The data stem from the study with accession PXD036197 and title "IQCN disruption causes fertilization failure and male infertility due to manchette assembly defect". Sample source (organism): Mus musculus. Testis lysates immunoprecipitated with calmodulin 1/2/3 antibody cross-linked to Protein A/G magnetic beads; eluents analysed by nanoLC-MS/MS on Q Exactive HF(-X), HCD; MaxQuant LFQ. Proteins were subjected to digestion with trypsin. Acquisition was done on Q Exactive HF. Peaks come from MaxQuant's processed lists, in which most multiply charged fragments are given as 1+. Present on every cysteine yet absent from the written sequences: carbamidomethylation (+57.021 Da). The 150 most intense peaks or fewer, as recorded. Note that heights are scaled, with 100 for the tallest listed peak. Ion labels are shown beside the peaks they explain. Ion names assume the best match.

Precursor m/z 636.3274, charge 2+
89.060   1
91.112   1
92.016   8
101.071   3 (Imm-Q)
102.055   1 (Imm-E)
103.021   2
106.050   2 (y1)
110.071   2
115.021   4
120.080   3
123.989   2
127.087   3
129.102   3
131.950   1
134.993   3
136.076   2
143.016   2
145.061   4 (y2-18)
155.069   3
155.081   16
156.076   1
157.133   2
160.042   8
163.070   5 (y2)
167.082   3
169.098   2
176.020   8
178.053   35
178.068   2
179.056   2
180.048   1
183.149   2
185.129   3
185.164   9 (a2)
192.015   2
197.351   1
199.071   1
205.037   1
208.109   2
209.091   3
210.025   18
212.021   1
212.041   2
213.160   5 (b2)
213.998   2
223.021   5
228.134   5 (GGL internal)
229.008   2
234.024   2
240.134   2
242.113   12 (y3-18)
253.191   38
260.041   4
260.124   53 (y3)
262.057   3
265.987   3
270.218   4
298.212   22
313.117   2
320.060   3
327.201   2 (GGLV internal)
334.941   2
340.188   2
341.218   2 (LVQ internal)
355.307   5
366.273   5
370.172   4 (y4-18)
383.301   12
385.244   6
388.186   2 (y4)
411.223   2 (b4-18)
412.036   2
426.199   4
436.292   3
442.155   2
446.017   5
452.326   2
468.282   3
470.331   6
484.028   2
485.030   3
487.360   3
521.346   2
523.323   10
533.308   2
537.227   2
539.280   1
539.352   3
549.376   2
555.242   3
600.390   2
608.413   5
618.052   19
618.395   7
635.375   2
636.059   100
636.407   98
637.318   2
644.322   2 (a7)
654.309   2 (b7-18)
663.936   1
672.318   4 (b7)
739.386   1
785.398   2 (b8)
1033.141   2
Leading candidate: LVESEGGLVQPGS, probability 0.99
Elemental formula: C54H90N14O21 | Calculated mass: 1270.6405 Da | Cleavages seen: 7 of 12 | Taxon: Mus musculus